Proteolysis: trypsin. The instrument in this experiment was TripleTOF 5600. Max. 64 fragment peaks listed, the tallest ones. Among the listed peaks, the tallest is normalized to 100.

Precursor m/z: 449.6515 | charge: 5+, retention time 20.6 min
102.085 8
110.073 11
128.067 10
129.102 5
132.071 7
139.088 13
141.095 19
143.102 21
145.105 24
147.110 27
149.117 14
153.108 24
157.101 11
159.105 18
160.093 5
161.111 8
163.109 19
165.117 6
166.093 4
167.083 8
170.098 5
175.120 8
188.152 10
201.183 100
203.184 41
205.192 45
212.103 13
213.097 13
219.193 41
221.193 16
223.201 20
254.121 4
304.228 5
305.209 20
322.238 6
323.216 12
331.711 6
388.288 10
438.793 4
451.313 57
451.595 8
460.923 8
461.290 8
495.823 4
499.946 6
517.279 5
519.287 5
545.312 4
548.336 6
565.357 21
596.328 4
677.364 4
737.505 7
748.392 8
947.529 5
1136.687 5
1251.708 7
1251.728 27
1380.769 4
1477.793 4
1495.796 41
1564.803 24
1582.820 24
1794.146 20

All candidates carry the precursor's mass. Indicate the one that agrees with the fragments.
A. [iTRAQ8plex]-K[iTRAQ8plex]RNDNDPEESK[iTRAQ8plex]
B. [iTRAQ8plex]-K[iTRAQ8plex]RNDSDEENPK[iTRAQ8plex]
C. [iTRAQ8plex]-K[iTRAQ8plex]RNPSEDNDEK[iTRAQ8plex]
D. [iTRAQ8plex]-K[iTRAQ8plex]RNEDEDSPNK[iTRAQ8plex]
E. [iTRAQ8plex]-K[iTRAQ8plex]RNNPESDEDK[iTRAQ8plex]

D; [iTRAQ8plex]-K[iTRAQ8plex]RNEDEDSPNK[iTRAQ8plex]. Number of matched b and y ions: 2 for A, 4 for B, 3 for C, 11 for D and 3 for E.

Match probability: 0.99
Matched peaks: {"451.313": "y1", "1495.796": "b7", "1251.728": "b5", "1564.803": "b8-H2O", "1582.820": "b8", "565.357": "y2", "305.209": "intact tag", "748.392": "b7^2", "460.923": "b6^3", "737.505": "b1", "548.336": "y2-NH3", "331.711": "y3^2", "1136.687": "b4", "438.793": "b2-NH3^2", "1380.769": "b6", "1477.793": "b7-H2O", "495.823": "b3-NH3^2"}